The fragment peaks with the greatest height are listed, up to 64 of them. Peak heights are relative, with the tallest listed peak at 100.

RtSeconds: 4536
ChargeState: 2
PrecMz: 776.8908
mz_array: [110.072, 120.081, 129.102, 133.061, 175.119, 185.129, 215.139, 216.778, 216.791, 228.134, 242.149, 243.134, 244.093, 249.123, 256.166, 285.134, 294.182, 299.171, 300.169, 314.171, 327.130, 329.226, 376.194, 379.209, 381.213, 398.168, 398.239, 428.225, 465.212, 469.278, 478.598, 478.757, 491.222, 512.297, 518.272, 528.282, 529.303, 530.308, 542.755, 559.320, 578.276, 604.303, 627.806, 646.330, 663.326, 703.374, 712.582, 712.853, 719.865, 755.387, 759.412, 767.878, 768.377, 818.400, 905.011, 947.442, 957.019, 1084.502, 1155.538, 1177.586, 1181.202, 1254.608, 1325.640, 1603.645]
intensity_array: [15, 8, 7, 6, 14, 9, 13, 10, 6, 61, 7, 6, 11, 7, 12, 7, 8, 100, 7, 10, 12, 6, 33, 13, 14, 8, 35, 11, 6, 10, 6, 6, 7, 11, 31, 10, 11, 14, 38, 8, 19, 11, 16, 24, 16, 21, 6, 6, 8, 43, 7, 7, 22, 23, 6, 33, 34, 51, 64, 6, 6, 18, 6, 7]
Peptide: (carb)-ALAVAHEDVLDNSR
Certainty: fairly confident, 85%
Calculated monoisotopic mass: 1551.7641 Da
Error: +1.9 ppm
Matched intensity: 62%
Bond coverage: 12 of 13
Peak labels: immonium H (110.072) | y1+ (175.119) | int LA (185.129) | b2+ (228.134) | int AVA (242.149) | b3+ (299.171) | y3+ (376.194) | int AVAH (379.209) | b4+ (398.239) | b5+ (469.278) | y4+ (491.222) | y9++ (542.755) | y10++ (578.276) | y5+ (604.303) | y11++ (627.806) | y12++ (663.326) | y6+ (703.374) | y13++ (719.865) | precursor-H2O++ (767.878) | precursor-NH3++ (768.377) | y7+ (818.400) | y8+ (947.442) | y9+ (1084.502) | y10+ (1155.538) | b11+ (1177.586) | y11+ (1254.608) | y12+ (1325.640)

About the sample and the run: Sampled organism(s): Phaffia rhodozyma. Recorded for this sample: strain: CBS 6938; genotype: wild type; material: cells; time: 12 h culture; extract: K-ε-GG ubiquitin remnant peptide enrichment. Digestion protease: trypsin. Fragmentation: HCD; instrument: Q Exactive HF-X.